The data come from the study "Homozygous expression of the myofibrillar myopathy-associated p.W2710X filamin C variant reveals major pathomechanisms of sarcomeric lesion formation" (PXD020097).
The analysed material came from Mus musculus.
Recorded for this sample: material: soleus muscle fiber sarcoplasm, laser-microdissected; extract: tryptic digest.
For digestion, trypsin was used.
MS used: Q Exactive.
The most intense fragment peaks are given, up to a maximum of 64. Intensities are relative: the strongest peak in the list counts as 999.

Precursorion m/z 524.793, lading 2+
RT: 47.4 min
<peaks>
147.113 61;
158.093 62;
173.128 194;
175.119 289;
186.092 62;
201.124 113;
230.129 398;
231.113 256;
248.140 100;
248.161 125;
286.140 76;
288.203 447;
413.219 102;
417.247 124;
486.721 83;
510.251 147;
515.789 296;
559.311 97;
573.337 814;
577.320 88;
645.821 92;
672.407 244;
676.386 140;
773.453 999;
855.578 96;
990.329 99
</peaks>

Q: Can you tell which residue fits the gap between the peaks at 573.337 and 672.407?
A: The spacing comes out at 99.070. That corresponds to valine (V), residue mass 99.068.

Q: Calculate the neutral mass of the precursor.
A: That works out to 1047.571 Da: (m/z − 1.00728) × 2.

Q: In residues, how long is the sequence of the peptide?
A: The peptide has 8 residues.

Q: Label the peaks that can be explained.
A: 175.119 is y(1) +R, 288.203 is y(2) +I, 417.247 is y(3) +E, 573.337 is y(4) +K[Formyl], 672.407 is y(5) +V, 773.453 is y(6) +T, 158.093 is y(1)-NH3, 248.140 is a(2), 515.789 is precursor-H2O++, 173.128 is int(TV-CO), 201.124 is int(TV), 286.140 is int(K[Formyl]E)

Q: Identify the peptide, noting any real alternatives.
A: QFTVK[Formyl]EIR
Match confidence: probable
Close rivals: nothing close

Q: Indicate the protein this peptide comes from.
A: Titin (Ttn, A2ASS6), residues 16849 to 16856.

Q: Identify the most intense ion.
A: m/z 773.453 represents y(6), namely the last 6 residues (TVKEIR), charge 1+.